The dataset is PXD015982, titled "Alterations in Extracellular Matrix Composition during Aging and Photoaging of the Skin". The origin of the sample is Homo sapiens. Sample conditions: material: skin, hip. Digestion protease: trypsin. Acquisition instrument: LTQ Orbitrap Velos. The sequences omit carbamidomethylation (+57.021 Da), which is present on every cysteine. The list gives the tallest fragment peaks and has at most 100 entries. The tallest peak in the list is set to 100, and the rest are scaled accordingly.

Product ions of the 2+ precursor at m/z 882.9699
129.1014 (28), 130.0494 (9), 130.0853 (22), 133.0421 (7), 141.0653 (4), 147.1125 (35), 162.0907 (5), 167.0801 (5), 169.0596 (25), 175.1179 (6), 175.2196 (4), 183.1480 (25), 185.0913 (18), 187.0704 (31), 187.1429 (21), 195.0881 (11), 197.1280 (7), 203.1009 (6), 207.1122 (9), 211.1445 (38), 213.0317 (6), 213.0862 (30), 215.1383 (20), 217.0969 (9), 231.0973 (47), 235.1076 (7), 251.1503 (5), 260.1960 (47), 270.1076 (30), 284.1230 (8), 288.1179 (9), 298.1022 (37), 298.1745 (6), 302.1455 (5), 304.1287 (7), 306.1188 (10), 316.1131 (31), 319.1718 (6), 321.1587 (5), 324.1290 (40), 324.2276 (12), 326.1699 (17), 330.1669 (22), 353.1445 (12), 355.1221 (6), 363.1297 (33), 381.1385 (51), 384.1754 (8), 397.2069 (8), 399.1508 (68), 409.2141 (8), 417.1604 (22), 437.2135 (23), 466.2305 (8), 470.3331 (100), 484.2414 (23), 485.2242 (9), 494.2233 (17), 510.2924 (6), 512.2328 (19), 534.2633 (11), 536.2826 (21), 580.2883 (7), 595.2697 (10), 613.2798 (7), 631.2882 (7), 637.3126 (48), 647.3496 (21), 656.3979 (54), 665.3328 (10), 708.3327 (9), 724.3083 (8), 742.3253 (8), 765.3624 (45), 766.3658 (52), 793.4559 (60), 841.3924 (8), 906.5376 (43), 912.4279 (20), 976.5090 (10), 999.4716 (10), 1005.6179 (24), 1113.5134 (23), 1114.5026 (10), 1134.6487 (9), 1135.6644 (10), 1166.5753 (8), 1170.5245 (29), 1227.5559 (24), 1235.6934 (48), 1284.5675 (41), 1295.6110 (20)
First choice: EGETITEVIHGEPIIK [99%]
Monoisotopic mass: 1763.9305 Da
Bonds covered: 13 of 15
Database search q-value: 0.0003
Residues whose order the peaks leave open: E1-G2, P13-I14
Identified fragments: 470.3331 is y4, 399.1508 is b4-H2O, 793.4559 is y7, 656.3979 is y6, 1235.6934 is y11, 260.1960 is y2, 906.5376 is y8, 324.1290 is internal HGE, 298.1022 is b3-H2O, 147.1125 is y1, 316.1131 is b3, 187.0704 is b2, 129.1014 is y1-H2O, 169.0596 is b2-H2O, 1005.6179 is y9, 437.2135 is internal IHGE, 330.1669 is internal TEV, 417.1604 is b4, 130.0853 is y1-NH3, 1295.6110 is b12, 512.2328 is b5-H2O, 324.2276 is internal PII, 306.1188 is internal HGE-H2O, 288.1179 is a3, 1134.6487 is y10, 1166.5753 is b11, 742.3253 is b7-H2O, 397.2069 is internal GEPI, 841.3924 is b8-H2O, 284.1230 is internal GEP, 613.2798 is b6-H2O, 631.2882 is b6
Probably co-isolated: FSSCGGGGGSFGAGGGFGSR, 2+, precursor 883.37. Ions: 175.1179 is y1, 235.1076 is b2, 319.1718 is y3, 765.3624 is y9, 912.4279 is y10, 1170.5245 is y14, 1284.5675 is y16